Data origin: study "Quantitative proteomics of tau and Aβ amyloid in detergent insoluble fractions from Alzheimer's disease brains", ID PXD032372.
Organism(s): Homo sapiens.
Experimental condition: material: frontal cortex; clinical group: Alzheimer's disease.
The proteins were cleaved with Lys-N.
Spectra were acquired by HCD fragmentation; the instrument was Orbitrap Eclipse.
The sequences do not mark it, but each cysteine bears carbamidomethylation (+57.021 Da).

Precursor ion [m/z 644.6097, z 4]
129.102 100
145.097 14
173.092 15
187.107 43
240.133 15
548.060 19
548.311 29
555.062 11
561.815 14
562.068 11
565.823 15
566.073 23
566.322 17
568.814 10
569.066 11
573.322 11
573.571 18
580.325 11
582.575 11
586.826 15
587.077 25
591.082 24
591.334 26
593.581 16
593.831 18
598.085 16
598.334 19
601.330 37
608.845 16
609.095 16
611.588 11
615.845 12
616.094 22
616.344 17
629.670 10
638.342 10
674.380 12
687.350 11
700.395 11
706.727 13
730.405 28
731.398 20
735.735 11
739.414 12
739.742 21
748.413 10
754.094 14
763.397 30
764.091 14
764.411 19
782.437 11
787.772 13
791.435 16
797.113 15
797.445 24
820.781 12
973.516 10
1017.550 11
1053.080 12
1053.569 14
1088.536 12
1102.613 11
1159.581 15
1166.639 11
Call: KQVSGPERTIPITREEKPAVTAAP
Confidence in the match: 60%
Also possible: another sequence or form, 40%
Neutral mass: 2574.410 Da
Interpreted peaks: 187.107 y2, 782.437 b14 2+, 706.727 b19 3+, 739.742 b20 3+, 797.113 b22 3+, 820.781 b23 3+, 731.398 y14-H2O 2+, 240.133 b2-NH3, 797.445 b22 3+ iso1
Another precursor seems to contribute: KADCLVPSEIR/2 at m/z 644.34, with 601.330 y5, 687.350 b6, 700.395 y6, 1088.536 y9